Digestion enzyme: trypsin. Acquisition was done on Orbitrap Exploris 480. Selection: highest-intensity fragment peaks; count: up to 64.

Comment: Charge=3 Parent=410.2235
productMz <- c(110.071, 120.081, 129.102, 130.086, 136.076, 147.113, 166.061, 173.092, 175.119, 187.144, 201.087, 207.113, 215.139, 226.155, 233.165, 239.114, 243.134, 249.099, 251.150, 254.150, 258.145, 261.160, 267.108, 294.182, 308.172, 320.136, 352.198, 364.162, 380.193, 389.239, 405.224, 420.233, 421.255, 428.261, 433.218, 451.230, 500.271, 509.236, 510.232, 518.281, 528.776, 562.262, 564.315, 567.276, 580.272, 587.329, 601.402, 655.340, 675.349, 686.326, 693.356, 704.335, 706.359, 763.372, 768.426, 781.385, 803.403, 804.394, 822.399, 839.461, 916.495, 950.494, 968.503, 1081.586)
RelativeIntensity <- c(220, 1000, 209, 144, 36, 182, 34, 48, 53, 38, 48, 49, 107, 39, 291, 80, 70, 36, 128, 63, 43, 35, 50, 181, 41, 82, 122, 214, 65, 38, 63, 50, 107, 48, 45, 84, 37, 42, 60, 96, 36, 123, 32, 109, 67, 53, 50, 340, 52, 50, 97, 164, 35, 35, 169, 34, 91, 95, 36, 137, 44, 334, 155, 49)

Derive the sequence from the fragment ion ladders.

Since the precursor at m/z 410.2235 has charge 3+, its neutral mass is 1227.649 Da.

The y ladder begins at 19.018 (water plus a proton) and is read from the C-terminus:
y1 147.113: +128.095 = K
y3 389.239: +242.126 = a gap that may be E + L/I, or K + N (this step gives no order)
y4 518.281: +129.042 = E
y5 655.340: +137.059 = H
y6 768.426: +113.086 = L/I
y7 839.461: +71.035 = A
y8 968.503: +129.042 = E
y9 1081.586: +113.083 = L/I
Whole peptide (MH+) minus the last y ion: 147.07 = F

Sequence with mass gaps: FLEALHE[242.126]K. L = Leu or Ile.

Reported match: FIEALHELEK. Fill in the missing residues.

242.126 Da is LE, whose residues add up to 242.127.
Calculated mass 1227.650 Da; observed 1227.649 Da.

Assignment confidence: confident
What each peak is: 120.081 = immonium F | 655.340 = y5+ | 950.494 = y8-H2O+ | 233.165 = a2+ | 110.071 = immonium H | 129.102 = y1-H2O+ | 147.113 = y1+ | 768.426 = y6+ | 968.503 = y8+ | 130.086 = y1-NH3+ | 839.461 = y7+ | 251.150 = int LH | 215.139 = int IE-CO | 518.281 = y4+ | 451.230 = int EALH | 239.114 = int HE-CO | 243.134 = int IE | 380.193 = int LHE | 267.108 = int HE | 420.233 = y7++ | 1081.586 = y9+ | 173.092 = int EA-CO | 201.087 = int EA | 258.145 = y2-H2O+ | 509.236 = int HELE | 389.239 = y3+ | 500.271 = y4-H2O+ | 249.099 = int HE-H2O | 261.160 = b2+